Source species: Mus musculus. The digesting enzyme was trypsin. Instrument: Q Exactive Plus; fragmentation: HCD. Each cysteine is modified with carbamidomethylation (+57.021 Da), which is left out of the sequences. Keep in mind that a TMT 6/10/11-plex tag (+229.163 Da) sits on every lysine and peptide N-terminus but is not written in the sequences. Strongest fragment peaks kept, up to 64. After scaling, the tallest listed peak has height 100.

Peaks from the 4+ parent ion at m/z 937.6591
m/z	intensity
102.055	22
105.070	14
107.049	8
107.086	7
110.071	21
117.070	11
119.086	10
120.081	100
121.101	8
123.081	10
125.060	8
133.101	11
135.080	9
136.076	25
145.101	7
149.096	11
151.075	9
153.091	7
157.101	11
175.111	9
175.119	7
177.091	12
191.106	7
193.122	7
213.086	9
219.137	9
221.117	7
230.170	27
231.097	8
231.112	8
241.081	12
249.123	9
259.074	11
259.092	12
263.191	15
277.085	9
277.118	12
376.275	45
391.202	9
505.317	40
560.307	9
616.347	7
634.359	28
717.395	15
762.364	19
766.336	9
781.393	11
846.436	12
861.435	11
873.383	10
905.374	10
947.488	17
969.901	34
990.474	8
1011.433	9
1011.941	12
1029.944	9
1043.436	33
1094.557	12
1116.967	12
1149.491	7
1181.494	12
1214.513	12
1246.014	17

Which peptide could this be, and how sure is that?
CAVSDVEM(+15.99)QEHYDEFFEEVFTEM(+15.99)EEK
ID confidence: 0.99

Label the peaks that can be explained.
m/z 102.055: E immonium
m/z 110.071: H immonium
m/z 120.081: F immonium
m/z 136.076: Y immonium
m/z 213.086: TE-H2O internal
m/z 230.170: whole tag
m/z 231.097: TE internal
m/z 231.112: FT-H2O internal
m/z 241.081: EE-H2O internal
m/z 249.123: FT internal
m/z 259.074: EM(+15.99)-H2O internal
m/z 259.092: EE internal
m/z 277.085: EM(+15.99) internal
m/z 277.118: EF internal
m/z 376.275: y1
m/z 391.202: y4 2+
m/z 505.317: y2
m/z 560.307: b3
m/z 616.347: y3-H2O
m/z 634.359: y3
m/z 717.395: y4-CH4SO
m/z 762.364: b5
m/z 766.336: b11 2+
m/z 781.393: y4
m/z 846.436: y5-CH4SO
m/z 861.435: b6
m/z 905.374: b13 2+
m/z 947.488: y6-CH4SO
m/z 969.901: b14 2+
m/z 990.474: b7
m/z 1043.436: b15 2+
m/z 1094.557: y7-CH4SO
m/z 1116.967: b16 2+
m/z 1181.494: b17 2+
m/z 1246.014: b18 2+

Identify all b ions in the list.
b3, b5, b6, b7, b11, b13, b14, b15, b16, b17 and b18.

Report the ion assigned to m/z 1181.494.
The peak at m/z 1181.494 is b17 2+: the first 17 residues (CAVSDVEMQEHYDEFFE), charge 2+.

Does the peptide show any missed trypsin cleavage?
None.